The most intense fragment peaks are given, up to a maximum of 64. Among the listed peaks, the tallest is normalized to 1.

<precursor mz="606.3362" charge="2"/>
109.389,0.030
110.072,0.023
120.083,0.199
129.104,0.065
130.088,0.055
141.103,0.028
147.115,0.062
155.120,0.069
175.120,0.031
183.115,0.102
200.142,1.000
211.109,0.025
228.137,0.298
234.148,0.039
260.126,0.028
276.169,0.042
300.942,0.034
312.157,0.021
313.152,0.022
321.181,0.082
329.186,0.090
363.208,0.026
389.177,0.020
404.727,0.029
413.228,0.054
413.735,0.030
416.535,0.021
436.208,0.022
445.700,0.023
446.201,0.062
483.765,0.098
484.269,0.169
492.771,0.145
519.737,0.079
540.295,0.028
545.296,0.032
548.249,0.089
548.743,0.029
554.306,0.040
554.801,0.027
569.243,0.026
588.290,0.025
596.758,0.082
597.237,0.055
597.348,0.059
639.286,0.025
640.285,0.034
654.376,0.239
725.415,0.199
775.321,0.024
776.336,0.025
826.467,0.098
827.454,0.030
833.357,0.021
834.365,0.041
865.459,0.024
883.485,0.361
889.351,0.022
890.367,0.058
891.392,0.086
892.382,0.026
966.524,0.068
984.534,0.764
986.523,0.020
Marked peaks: {"175.120": "y1 +R", "276.169": "y2 +T", "413.228": "y3 +H", "484.269": "y4 +A", "597.348": "y5 +I", "654.376": "y6 +G", "725.415": "y7 +A", "363.208": "y7^2", "826.467": "y8 +T", "413.735": "y8^2", "883.485": "y9 +G", "984.534": "y10 +T", "492.771": "y10^2", "228.137": "b2 +NI", "329.186": "b3 +T", "404.727": "y8-H2O^2", "966.524": "y10-H2O", "483.765": "y10-H2O^2", "211.109": "b2-NH3", "312.157": "b3-NH3", "200.142": "a2", "260.126": "int. TGT", "110.072": "imm. H"}
Possible peptides:
  NITGTAGIAHTR 0.99
PTMs: none | Precursor mass error: +13.2 ppm | Matched intensity: 67% | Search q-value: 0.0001 | Residues whose order the peaks leave open: N1-I2

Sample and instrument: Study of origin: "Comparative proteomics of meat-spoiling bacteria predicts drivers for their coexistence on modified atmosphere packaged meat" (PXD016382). Recorded for this sample: material: bacterial cells; medium: meat simulation medium; time: exponential growth phase. Enzymatic digestion was performed using trypsin. Tandem mass spectra were obtained on Q Exactive HF-X by means of HCD fragmentation.